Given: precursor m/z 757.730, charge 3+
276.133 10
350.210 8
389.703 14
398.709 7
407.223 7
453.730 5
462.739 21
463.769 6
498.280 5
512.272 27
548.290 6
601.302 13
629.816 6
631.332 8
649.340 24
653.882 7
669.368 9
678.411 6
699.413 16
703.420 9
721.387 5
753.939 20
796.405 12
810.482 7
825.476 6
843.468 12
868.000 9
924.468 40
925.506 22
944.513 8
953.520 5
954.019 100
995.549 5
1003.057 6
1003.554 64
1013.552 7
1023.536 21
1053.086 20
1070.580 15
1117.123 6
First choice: [iTRAQ8plex]-IM[Oxidation]LFTSGPC[Carbamidomethyl]TSGPGAIVSR
Confidence: 90%
Mods: an iTRAQ 8-plex tag on the N-terminus, oxidation on M2 and carbamidomethylation on C9
Theoretical neutral mass: 2270.1706 Da
Intensity explained: 17%
Bonds covered: 7 of 18
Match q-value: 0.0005
From protein: Protein transport protein SEC23 (Sec23, B7FP49)
Organism: Phaeodactylum tricornutum
Order not shown by the fragments: I1-L3, T5-S6, P8-C9, S11-G12, P13-R19
Peak assignments: y7++ (350.210), y12++ (601.302), y13++ (629.816), b3+ (678.411), y7+ (699.413), b4+ (825.476), y9+ (843.468), y10+ (944.513), b6-H2O+ (995.549), b6+ (1013.552), b7+ (1070.580)

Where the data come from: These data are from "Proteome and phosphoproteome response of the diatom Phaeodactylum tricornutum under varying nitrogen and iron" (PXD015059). Organism of origin: Phaeodactylum tricornutum. Proteolysis was carried out with trypsin. Which instrument? LTQ Orbitrap Velos.